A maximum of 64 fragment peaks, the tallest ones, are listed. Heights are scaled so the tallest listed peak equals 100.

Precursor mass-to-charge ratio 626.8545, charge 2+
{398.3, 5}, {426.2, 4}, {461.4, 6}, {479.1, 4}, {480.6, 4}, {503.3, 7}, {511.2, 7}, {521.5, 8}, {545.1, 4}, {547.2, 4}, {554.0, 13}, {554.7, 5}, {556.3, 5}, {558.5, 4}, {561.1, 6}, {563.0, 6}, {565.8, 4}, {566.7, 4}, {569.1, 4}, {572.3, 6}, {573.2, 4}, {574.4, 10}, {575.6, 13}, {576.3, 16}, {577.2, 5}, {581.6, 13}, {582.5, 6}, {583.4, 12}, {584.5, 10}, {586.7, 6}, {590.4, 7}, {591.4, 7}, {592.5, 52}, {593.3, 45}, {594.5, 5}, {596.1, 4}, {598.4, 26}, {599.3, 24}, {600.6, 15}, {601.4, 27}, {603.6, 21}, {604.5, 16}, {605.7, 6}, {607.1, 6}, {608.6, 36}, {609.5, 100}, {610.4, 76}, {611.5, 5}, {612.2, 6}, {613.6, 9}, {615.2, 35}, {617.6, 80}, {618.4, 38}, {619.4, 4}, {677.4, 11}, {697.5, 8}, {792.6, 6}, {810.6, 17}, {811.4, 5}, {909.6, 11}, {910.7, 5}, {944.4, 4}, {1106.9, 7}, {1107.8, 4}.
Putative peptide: TGNAVLVHKADK
Match probability: 0.98
PTMs: none; Molecular formula: C54H93N17O17; Mass error: +0.7 ppm; Share of listed intensity explained: 21%; Backbone bonds with an ion: 7 of 11; Neutral mass: 1251.694 Da; Order not shown by the fragments: G2-A4, K9-D11
Fragment matches: 426.2 b5-NH3, 461.4 y4, 554.0 b11^2, 556.3 b6, 576.3 y11^2, 598.4 y5, 617.6 p-H2O^2, 697.5 y6, 810.6 y7, 811.4 y7 iso1, 909.6 y8, 910.7 y8 iso1

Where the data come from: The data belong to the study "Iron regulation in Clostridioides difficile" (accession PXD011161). Organism(s): Clostridioides difficile 050-P50-2011. Cells lysed by sonication in urea/thiourea/CHAPS buffer, acetone precipitation, SDS-PAGE with lanes cut into 10 slices, in-gel trypsin digestion; nanoLC (self-packed C18, 80 min acetic acid/acetonitrile gradient) on an Orbitrap Elite. The sample: material: cells (cytoplasmic proteome); genotype: wild type; treatment: low iron; dose: 0.2 µM iron; time: exponential growth phase; medium: Clostridium difficile minimal medium (CDMM). Proteins were cut into peptides with trypsin. Fragmentation: CID; instrument: LTQ Orbitrap Elite. Fragment tolerance: 0.5 m/z.